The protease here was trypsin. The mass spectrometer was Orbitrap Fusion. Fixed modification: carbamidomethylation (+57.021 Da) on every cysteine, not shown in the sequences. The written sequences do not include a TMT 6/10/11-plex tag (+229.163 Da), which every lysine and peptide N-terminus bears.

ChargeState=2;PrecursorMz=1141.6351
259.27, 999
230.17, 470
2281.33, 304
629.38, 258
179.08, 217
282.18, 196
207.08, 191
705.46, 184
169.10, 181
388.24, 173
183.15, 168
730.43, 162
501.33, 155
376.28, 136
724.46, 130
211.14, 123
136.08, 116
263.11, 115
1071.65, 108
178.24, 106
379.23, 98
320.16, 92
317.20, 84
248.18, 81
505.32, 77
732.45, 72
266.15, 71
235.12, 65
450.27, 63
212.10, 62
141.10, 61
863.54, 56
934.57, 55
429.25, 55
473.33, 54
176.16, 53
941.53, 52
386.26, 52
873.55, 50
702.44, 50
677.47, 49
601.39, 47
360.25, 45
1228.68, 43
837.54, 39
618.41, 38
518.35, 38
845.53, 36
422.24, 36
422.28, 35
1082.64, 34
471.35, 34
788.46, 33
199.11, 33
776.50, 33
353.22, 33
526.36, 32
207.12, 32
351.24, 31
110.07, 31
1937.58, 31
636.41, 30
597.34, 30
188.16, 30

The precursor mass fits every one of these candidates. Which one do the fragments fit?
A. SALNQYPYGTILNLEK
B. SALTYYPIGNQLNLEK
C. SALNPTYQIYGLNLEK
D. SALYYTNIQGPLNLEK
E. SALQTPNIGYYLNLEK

Choice E, SALQTPNIGYYLNLEK.

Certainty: 0.90
Explained peaks: 136.08 [imm(Y)] | 230.17 [intact tag] | 317.20 [b1] | 360.25 [a2] | 376.28 [y1] | 388.24 [b2] | 473.33 [a3] | 501.33 [b3] | 505.32 [y2] | 601.39 [a4] | 618.41 [y3] | 629.38 [b4] | 702.44 [a5] | 730.43 [b5] | 732.45 [y4] | 845.53 [y5] | 941.53 [b7] | 1228.68 [y8]